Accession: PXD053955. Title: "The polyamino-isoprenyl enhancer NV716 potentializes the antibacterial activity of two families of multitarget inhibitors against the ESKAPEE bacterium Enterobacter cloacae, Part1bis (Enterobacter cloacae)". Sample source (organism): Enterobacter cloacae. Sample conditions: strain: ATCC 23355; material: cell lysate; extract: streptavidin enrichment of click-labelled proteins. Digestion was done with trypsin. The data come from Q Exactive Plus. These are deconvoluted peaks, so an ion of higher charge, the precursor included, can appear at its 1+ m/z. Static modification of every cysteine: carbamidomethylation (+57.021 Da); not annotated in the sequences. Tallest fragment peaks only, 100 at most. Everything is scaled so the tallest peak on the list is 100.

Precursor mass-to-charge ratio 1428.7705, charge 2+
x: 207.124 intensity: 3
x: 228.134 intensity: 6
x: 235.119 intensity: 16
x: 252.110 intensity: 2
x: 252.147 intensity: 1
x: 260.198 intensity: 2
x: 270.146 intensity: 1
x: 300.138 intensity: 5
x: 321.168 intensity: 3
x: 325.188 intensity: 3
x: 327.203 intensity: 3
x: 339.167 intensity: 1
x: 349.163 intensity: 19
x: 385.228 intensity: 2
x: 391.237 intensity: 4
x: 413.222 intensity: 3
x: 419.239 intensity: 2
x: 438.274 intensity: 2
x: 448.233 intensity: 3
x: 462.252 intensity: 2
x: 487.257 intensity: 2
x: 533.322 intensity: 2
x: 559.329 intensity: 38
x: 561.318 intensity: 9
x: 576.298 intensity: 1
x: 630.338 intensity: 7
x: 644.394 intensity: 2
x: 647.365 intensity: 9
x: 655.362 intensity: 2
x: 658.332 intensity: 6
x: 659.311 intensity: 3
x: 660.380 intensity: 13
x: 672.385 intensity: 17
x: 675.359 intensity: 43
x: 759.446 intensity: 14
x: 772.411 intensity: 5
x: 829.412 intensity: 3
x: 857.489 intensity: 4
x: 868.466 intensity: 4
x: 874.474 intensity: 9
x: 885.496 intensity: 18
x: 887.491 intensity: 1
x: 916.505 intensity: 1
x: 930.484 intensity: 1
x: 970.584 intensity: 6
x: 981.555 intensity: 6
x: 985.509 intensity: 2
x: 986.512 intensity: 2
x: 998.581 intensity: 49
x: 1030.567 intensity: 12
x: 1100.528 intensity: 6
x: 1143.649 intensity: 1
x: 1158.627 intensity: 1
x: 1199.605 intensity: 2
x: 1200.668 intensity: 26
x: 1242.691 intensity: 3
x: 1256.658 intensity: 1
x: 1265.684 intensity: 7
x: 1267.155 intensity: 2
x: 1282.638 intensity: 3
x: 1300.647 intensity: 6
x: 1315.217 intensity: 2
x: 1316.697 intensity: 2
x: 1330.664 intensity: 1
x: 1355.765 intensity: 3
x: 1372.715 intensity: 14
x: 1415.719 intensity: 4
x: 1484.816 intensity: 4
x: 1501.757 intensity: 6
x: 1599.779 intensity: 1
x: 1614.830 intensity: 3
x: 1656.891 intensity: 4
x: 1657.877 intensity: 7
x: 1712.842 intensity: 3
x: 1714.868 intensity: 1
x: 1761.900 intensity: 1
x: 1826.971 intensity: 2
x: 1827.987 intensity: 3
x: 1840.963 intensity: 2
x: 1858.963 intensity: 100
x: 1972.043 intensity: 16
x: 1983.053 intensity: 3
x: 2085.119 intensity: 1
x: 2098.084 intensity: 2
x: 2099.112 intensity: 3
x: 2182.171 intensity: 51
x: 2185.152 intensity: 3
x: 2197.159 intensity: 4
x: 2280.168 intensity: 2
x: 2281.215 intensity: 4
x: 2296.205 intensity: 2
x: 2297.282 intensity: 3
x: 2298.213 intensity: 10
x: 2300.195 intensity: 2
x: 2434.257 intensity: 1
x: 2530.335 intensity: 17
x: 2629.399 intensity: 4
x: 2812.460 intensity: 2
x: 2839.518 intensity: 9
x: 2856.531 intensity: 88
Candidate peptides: {"INVPHNPIIPFIEGDGIGVDVTPAMLK": 0.99}
Precursor mass error: +0.3 ppm
Matched intensity: 88%
Cleavages seen: 20 of 26
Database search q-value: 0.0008
Precursor neutral mass: 2855.526 Da
Residues whose order the peaks leave open: I1-N2, P4-H5, G14-D15, G18-V19, P23-A24, L26-K27
Interpreted peaks: 1858.963 is y18, 2856.531 is precursor, 2182.171 is y21, 998.581 is b9, 675.359 is b6, 559.329 is y5, 1200.668 is y12, 349.163 is internal PHN, 885.496 is b8, 672.385 is internal PHNPII, 2530.335 is y24, 235.119 is internal PH, 1972.043 is y19, 1372.715 is y14, 759.446 is y7, 660.380 is y6, 1030.567 is y10, 2298.213 is b22, 647.365 is a6, 561.318 is b5, 874.474 is y8, 1265.684 is y24 2+, 1501.757 is y15, 970.584 is a9, 981.555 is b9-NH3, 228.134 is b2, 658.332 is b6-NH3, 772.411 is b7, 300.138 is internal PAM, 1656.891 is b15, 2197.159 is b21, 1484.816 is b13, 868.466 is b8-NH3, 2629.399 is y25, 2281.215 is b22-NH3, 391.237 is y3, 1355.765 is b12, 1614.830 is y16, 1827.987 is b17 13C, 448.233 is internal NVPH, 1983.053 is b19, 325.188 is internal NPI, 413.222 is internal PAML, 207.124 is internal PH-CO, 327.203 is b3, 1242.691 is b11, 986.512 is y19 2+, 1826.971 is b17, 1840.963 is y18-H2O, 252.110 is internal HN, 2098.084 is b20, 2296.205 is y22, 533.322 is a5, 438.274 is internal NPII, 2280.168 is b22-H2O, 1315.217 is y25 2+, 487.257 is internal PFIE, 260.198 is y2, 1143.649 is y11, 1256.658 is y24-H2O 2+, 2085.119 is y20, 1761.900 is y17, 270.146 is internal TPA